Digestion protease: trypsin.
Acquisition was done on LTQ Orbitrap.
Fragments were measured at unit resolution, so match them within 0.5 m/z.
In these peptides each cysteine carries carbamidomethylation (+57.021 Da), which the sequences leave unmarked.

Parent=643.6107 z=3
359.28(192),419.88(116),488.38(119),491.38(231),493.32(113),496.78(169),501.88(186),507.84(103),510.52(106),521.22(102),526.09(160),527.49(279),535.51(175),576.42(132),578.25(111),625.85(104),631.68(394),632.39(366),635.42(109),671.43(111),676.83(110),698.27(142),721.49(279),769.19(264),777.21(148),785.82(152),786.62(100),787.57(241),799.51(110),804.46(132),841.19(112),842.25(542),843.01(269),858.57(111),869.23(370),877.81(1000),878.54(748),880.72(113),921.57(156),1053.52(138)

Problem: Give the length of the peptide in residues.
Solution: The peptide has 19 residues.

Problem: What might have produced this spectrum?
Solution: NM(+15.99)S(+79.97)PTAASASGANNAELAR
Assignment confidence: 0.90
Alternatives: NM(+15.99)SPT(+79.97)AASASGANNAELAR, 0.05

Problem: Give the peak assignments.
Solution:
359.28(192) y3,419.88(116) unassigned,488.38(119) y4,491.38(231) unassigned,493.32(113) unassigned,496.78(169) unassigned,501.88(186) y10 2+,507.84(103) b10 2+,510.52(106) unassigned,521.22(102) unassigned,526.09(160) b4,527.49(279) unassigned,535.51(175) unassigned,576.42(132) unassigned,578.25(111) unassigned,625.85(104) unassigned,631.68(394) unassigned,632.39(366) unassigned,635.42(109) unassigned,671.43(111) b7-H3PO4,676.83(110) b14-H2O 2+,698.27(142) b6,721.49(279) b15 2+,769.19(264) b7,777.21(148) unassigned,785.82(152) unassigned,786.62(100) unassigned,787.57(241) y7,799.51(110) unassigned,804.46(132) unassigned,841.19(112) unassigned,842.25(542) b17 2+,843.01(269) unassigned,858.57(111) y8,869.23(370) b18-H2O 2+,877.81(1000) b18 2+,878.54(748) unassigned,880.72(113) unassigned,921.57(156) unassigned,1053.52(138) unassigned